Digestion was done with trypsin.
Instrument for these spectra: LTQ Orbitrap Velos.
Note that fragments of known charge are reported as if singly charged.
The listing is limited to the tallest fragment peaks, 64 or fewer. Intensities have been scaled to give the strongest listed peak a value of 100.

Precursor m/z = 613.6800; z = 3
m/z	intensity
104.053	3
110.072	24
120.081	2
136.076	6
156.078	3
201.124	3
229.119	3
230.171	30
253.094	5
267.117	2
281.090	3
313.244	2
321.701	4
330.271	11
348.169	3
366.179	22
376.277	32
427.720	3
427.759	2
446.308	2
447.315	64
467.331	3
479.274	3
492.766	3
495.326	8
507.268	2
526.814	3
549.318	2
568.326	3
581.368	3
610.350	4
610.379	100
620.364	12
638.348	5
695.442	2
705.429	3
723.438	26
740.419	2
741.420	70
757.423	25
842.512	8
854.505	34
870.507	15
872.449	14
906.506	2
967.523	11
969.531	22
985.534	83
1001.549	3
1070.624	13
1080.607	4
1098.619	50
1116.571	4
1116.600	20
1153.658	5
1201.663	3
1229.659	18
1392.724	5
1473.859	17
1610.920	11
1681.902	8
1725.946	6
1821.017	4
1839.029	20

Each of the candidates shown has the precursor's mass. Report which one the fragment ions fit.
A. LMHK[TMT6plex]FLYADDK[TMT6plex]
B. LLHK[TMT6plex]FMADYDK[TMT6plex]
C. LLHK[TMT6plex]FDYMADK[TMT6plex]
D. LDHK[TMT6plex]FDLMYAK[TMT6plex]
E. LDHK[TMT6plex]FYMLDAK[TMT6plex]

Result: D, LDHK[TMT6plex]FDLMYAK[TMT6plex].

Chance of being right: 99%
Explained peaks:
y3 610.379
b6 985.534
y4 741.420
y2 447.315
b7 1098.619
y5 854.505
y1 376.277
intact tag 230.171
b4 723.438
internal DHK[TMT6plex]F 757.423
immonium H 110.072
y6 969.531
b3 366.179
y7 1116.600
parent 1839.029
b8 1229.659
y8 1473.859
b5 870.507
a7 1070.624
internal K[TMT6plex]FD 620.364
y9 1610.920
b6-H2O 967.523
internal HK[TMT6plex] 495.326
a5 842.512
immonium Y 136.076
y10 1725.946
b9 1392.724
internal DH 253.094
internal DHK[TMT6plex] 610.350
b7-H2O 1080.607
b2 229.119
b4-H2O 705.429
internal HK[TMT6plex]-CO 467.331
a2 201.124
b3-H2O 348.169
immonium M 104.053
a8 1201.663
y5(2+) 427.759
a4 695.442
immonium F 120.081